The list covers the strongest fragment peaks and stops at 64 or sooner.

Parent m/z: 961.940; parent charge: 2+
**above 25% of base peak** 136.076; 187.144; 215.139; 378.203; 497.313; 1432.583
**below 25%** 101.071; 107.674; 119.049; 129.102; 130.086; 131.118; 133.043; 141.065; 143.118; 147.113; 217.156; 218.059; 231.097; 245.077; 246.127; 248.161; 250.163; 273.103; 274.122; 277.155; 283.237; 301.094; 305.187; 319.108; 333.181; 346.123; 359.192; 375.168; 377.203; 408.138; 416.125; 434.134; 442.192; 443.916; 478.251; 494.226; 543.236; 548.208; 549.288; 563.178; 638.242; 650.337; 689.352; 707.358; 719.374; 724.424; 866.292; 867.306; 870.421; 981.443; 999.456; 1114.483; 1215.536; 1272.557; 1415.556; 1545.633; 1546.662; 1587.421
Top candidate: TLYIC(cam)GTDEYGTATETK [firm]
PTMs: carbamidomethylation on C5
Chemical formula: C82H127N19O32S
Calculated mass: 1921.8615 Da
Matched intensity: 85%
Bonds covered: 15 of 16
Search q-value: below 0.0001
Neutral mass: 1921.865 Da
Peaks accounted for: 129.102 (y1-H2O), 130.086 (y1-NH3), 133.043 (C(cam) immonium), 136.076 (Y immonium), 147.113 (y1), 187.144 (a2), 215.139 (b2), 218.059 (C(cam)G internal), 231.097 (TE internal), 245.077 (DE internal), 246.127 (IC(cam)-CO internal), 248.161 (y2), 274.122 (IC(cam) internal), 277.155 (LY internal), 301.094 (C(cam)GT-H2O internal), 319.108 (C(cam)GT internal), 346.123 (TDE internal), 359.192 (y3-H2O), 377.203 (y3), 378.203 (b3), 408.138 (DEY internal), 434.134 (C(cam)GTD internal), 478.251 (y4), 549.288 (y5), 650.337 (y6), 689.352 (y7-H2O), 707.358 (y7), 870.421 (y8), 981.443 (y9-H2O), 999.456 (y9), 1114.483 (y10), 1215.536 (y11), 1272.557 (y12), 1415.556 (y13-NH3), 1432.583 (y13), 1546.662 (b14)

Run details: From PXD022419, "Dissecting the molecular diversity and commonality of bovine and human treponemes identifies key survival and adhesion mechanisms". The sample: material: cell pellet. Protein cleavage by trypsin. Note that the instrument was Q Exactive.